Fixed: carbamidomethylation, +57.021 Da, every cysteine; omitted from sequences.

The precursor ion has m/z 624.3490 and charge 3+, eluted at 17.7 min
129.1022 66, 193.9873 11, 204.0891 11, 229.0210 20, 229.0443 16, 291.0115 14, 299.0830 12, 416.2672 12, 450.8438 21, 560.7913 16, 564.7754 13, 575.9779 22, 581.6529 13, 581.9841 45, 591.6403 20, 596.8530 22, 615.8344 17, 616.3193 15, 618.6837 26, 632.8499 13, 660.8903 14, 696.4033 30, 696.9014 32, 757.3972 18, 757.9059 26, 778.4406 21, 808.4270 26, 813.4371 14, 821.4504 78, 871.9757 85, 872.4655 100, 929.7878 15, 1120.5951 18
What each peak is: y9++ at 596.8530 | y10++ at 660.8903 | y11++ at 696.4033 | y13++ at 821.4504 | y14++ at 871.9757 | y14+++ at 581.6529 | y1-H2O+ at 129.1022 | y11++ 13C at 696.9014
Match: KTSYAQHQQVRQIRK 90%
PTMs: none | Molecular formula: C80H135N29O23 | Calculated monoisotopic mass: 1870.0286 Da | Bonds covered: 5 of 14 | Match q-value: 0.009 | Organism: Homo sapiens | Precursor neutral mass: 1870.025 Da

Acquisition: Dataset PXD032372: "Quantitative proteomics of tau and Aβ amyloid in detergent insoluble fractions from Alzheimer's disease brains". Source organism: Homo sapiens. Recorded for this sample: material: frontal cortex; clinical group: Alzheimer's disease. The enzyme used for digestion was Lys-N. Run on Orbitrap Eclipse, fragmented with HCD.